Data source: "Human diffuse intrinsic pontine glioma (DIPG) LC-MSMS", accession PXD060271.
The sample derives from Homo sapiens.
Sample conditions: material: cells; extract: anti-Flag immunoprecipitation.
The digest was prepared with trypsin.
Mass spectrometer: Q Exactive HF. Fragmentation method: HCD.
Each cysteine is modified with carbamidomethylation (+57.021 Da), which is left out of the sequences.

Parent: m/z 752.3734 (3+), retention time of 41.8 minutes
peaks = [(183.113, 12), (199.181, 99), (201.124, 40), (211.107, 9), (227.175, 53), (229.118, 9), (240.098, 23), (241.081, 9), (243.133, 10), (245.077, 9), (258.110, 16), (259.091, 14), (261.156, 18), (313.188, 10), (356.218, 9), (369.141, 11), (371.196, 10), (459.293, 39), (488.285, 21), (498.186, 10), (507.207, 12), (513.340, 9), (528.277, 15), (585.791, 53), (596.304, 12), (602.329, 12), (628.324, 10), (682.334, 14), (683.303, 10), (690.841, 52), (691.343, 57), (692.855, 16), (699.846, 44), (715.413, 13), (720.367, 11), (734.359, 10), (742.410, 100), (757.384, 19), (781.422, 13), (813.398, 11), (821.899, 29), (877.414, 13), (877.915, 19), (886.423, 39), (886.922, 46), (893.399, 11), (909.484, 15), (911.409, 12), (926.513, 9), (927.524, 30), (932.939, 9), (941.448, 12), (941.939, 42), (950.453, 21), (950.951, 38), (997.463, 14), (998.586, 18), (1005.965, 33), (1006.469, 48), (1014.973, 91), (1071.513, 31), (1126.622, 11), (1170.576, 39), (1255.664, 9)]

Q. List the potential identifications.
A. ILEQEEEEEQAGKPGEPSKK
How sure: firm

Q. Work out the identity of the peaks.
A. 742.410 [y7] | 199.181 [a2] | 1014.973 [y18++] | 227.175 [b2] | 1006.469 [y18-H2O++ isotope] | 886.922 [y16++ isotope] | 941.939 [y17-NH3++] | 459.293 [y4] | 886.423 [y16++] | 950.951 [y17++ isotope] | 1005.965 [y18-H2O++] | 1071.513 [y19++] | 927.524 [y9] | 821.899 [y15++] | 240.098 [int EQ-H2O] | 950.453 [y17++] | 877.915 [y16-NH3++] | 757.384 [y14++] | 692.855 [y13++] | 258.110 [int EQ] | 259.091 [int EE] | 877.414 [y16-H2O++] | 941.448 [y17-H2O++] | 596.304 [int PGEPSK] | 1126.622 [y11] | 313.188 [int PSK] | 243.133 [int LE] | 1255.664 [y12] | 356.218 [b3] | 241.081 [int EE-H2O]

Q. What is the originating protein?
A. Serrate RNA effector molecule homolog (SRRT, Q9BXP5), residues 267 to 286.

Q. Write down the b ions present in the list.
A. b2 and b3.

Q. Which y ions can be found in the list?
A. y4, y7, y9, y11, y12, y13, y14, y15, y16, y17, y18 and y19.

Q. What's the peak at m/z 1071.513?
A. That peak, m/z 1071.513, is y19++: the last 19 residues (LEQEEEEEQAGKPGEPSKK), charge 2+.